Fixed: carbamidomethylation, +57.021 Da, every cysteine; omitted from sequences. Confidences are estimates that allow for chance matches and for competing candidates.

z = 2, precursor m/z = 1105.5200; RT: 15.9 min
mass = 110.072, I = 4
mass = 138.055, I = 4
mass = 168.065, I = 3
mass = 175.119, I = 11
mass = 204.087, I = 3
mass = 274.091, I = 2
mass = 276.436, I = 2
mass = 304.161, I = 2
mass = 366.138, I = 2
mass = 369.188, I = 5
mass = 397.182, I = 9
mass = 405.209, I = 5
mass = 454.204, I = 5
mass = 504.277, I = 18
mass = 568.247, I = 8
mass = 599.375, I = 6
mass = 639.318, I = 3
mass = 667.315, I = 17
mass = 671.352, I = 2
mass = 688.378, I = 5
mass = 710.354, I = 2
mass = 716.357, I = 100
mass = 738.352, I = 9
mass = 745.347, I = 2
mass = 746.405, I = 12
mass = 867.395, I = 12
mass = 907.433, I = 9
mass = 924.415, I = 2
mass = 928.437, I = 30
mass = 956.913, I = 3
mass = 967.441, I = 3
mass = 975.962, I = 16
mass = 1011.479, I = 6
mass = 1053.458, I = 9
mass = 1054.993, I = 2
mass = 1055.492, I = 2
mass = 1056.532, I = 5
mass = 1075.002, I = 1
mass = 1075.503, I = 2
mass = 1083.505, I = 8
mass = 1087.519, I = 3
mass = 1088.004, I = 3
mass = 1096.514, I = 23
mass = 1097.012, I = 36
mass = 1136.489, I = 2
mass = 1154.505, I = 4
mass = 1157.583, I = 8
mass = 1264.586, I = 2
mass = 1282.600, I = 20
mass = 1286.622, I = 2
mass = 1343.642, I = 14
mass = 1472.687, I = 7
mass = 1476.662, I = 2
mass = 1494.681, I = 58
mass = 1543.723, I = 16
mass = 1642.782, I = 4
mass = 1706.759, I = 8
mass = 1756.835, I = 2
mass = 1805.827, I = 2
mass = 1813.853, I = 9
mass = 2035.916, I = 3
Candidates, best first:
* TSAHGNVAEGETKPDPDVTER (99%)
Modifications: none | Calculated monoisotopic mass: 2209.0247 Da | Error: +0.3 ppm | Backbone bonds with an ion: 18 of 20 | Species: Homo sapiens | Order not fixed by the main ion series: P14-D15, P16-D17
Ions assigned: 110.072 [imm. H]; 175.119 [y1]; 304.161 [y2]; 369.188 [a4]; 397.182 [b4]; 405.209 [y3]; 454.204 [b5]; 504.277 [y4]; 568.247 [b6]; 639.318 [a7]; 667.315 [b7]; 710.354 [a8]; 716.357 [y6]; 738.352 [b8]; 867.395 [b9]; 907.433 [y17 2+]; 924.415 [b10]; 928.437 [y8]; 967.441 [y18-NH3 2+]; 975.962 [y18 2+]; 1011.479 [y19 2+]; 1053.458 [b11]; 1054.993 [y20 2+]; 1055.492 [y20 2+ isotope]; 1056.532 [y9]; 1096.514 [parent-H2O 2+]; 1097.012 [parent-NH3 2+]; 1136.489 [b12-H2O]; 1154.505 [b12]; 1157.583 [y10]; 1264.586 [b13-H2O]; 1282.600 [b13]; 1286.622 [y11]; 1343.642 [y12]; 1472.687 [y13]; 1476.662 [b15-H2O]; 1494.681 [b15]; 1543.723 [y14]; 1642.782 [y15]; 1706.759 [b17]; 1756.835 [y16]; 1805.827 [b18]; 1813.853 [y17]; 2035.916 [b20]

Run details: Organism of origin: Homo sapiens. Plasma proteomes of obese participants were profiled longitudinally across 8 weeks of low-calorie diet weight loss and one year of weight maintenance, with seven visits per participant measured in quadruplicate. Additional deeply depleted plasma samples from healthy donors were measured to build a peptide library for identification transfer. Sample conditions: material: blood plasma; clinical group: obesity; extract: undepleted plasma digest. Fragmentation = HCD.